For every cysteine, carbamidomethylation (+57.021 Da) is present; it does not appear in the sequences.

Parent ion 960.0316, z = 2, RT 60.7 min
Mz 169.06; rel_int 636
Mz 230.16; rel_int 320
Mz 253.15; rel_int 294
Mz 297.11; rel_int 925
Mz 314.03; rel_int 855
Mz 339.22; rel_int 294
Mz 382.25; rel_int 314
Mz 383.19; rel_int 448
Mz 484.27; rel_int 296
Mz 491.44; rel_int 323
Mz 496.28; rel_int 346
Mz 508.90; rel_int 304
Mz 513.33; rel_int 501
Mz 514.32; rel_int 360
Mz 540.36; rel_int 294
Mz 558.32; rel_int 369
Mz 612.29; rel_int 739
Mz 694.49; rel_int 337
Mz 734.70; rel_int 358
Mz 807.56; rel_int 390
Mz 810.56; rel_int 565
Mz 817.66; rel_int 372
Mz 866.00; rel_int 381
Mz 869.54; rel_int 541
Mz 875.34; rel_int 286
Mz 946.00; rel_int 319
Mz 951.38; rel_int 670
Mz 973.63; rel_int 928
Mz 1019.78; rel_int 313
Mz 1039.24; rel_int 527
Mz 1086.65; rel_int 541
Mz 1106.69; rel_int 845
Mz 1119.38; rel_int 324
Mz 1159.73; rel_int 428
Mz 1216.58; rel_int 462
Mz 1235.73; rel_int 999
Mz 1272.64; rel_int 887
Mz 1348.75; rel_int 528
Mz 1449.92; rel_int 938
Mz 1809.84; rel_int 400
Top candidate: STPAITLESPDIK(+8.01)YPLR(+10.01) 0.99
Mods: a heavy SILAC label on K13 and a heavy SILAC label on R17
Theoretical neutral mass: 1918.0530 Da
Mass error: -2.3 ppm
Bonds covered: 10 of 16
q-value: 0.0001
Measured neutral mass: 1918.049 Da
Fragment matches: y4 558.32; y5 694.49; y6 807.56; y8 1019.78; y9 1106.69; y10 1235.73; y11 1348.75; y12 1449.92; y14++ 817.66; y15++ 866.00; y4-H2O 540.36; b4-H2O 339.22; precursor-H2O++ 951.38

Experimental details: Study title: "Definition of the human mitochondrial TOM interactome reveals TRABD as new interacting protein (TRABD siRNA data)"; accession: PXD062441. Material from Homo sapiens was analysed. The study maps the human mitochondrial TOM complex interactome and identifies TRABD as a new interactor. In this dataset, HEK293 cells were treated with TRABD siRNA or non-targeting siRNA, SILAC labelled, and lysates were mixed to measure the effect of TRABD knockdown on the cellular proteome, in four biological replicates with a label switch. The sample: strain: HEK293 Flp-In T-REx; material: whole cell lysate; medium: SILAC DMEM high glucose with 10% dialyzed FBS; time: 72 h after siRNA transfection; silac mix: TRABD siRNA versus non-targeting siRNA. Protein digestion was performed with trypsin. Spectra were recorded on Orbitrap Ascend using HCD fragmentation. Low-resolution MS/MS; allow 0.5 m/z on fragment masses.